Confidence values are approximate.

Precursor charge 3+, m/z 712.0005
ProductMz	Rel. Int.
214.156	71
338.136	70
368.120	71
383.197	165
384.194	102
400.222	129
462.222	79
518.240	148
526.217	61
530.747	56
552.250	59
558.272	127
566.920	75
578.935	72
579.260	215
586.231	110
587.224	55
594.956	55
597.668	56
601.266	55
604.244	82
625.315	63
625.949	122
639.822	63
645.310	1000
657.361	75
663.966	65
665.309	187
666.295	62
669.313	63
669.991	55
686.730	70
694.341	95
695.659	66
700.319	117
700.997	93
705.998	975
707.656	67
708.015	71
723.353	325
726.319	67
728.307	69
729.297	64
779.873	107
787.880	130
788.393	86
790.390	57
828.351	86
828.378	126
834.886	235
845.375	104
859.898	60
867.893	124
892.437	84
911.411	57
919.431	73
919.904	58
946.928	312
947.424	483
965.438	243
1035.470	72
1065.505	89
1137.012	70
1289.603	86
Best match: QLGTC[Carbamidomethyl]EGVPQVHYFGPC[Carbamidomethyl]GK
Confidence: 99%
PTMs: carbamidomethylation on C5 and carbamidomethylation on C17 | Elemental formula: C93H140N26O28S2 | Calculated monoisotopic mass: 2132.9772 Da | Mass error: +1.2 ppm | Explained intensity: 58% | Backbone bonds with an ion: 10 of 18 | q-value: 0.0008 | Precursor neutral mass: 2132.980 Da
Identified fragments: 645.310 y(11)(2+) | 705.998 p-H2O(3+) | 947.424 y(17)(2+) iso1 | 723.353 y(13)(2+) | 946.928 y(17)(2+) | 965.438 y(8) | 665.309 y(6) | 383.197 b(4)-NH3 | 518.240 y(5) | 787.880 y(14)(2+) | 400.222 b(4) | 828.378 y(7) | 867.893 y(15)(2+) | 845.375 b(8) | 828.351 b(8)-NH3 | 1289.603 y(11) | 214.156 a(2) | 728.307 b(7)-H2O | 729.297 b(7)-NH3 | 669.313 y(18)(3+) | 625.315 int PQVHY

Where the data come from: The sample was sourced from Adineta vaga. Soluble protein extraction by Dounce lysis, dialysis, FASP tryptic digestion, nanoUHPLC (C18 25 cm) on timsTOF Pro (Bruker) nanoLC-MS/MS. Sample conditions: material: whole animal soluble protein extract. Protease: trypsin. Mass spectrometer: timsTOF Pro.